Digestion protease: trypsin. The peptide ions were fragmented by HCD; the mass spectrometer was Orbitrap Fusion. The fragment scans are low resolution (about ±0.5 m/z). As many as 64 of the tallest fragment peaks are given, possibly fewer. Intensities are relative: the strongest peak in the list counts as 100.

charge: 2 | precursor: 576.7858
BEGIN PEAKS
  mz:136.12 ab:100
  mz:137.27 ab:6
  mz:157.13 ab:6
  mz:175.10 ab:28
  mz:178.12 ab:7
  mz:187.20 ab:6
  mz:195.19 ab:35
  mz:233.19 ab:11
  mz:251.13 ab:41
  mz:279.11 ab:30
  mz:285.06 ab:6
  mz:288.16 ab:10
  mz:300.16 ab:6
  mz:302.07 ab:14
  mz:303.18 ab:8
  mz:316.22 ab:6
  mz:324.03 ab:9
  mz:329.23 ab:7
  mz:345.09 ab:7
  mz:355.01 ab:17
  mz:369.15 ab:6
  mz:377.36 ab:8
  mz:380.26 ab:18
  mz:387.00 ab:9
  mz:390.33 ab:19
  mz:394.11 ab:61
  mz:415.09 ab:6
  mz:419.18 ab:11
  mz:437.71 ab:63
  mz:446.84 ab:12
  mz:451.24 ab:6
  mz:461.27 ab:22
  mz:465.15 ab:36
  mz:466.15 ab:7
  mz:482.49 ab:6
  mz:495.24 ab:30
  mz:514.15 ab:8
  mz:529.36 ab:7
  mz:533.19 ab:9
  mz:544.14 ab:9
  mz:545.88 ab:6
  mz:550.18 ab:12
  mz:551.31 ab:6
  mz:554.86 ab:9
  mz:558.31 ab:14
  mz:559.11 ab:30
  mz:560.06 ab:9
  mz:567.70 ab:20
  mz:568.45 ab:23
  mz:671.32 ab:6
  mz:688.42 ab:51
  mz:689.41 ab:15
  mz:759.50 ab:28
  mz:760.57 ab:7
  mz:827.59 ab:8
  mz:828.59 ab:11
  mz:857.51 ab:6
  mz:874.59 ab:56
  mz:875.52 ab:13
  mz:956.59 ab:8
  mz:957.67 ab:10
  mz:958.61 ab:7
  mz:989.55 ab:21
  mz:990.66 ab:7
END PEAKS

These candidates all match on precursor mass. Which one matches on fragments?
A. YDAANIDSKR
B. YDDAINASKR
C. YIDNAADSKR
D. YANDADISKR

YDDAINASKR, option B. b and y ions matched to peaks: 8 for A, 16 for B, 7 for C and 7 for D.

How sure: 0.99
Explained peaks: 157.13 = y1-H2O+; 175.10 = y1+; 251.13 = a2+; 279.11 = b2+; 288.16 = y5++; 303.18 = y2+; 380.26 = y7++; 390.33 = y3+; 394.11 = b3+; 437.71 = y8++; 461.27 = y4+; 465.15 = b4+; 466.15 = b4+ isotope; 495.24 = y9++; 558.31 = y5-NH3+; 567.70 = precursor-H2O++; 671.32 = y6-NH3+; 688.42 = y6+; 689.41 = y6+ isotope; 759.50 = y7+; 760.57 = y7+ isotope; 857.51 = y8-NH3+; 874.59 = y8+; 875.52 = y8+ isotope; 989.55 = y9+; 990.66 = y9+ isotope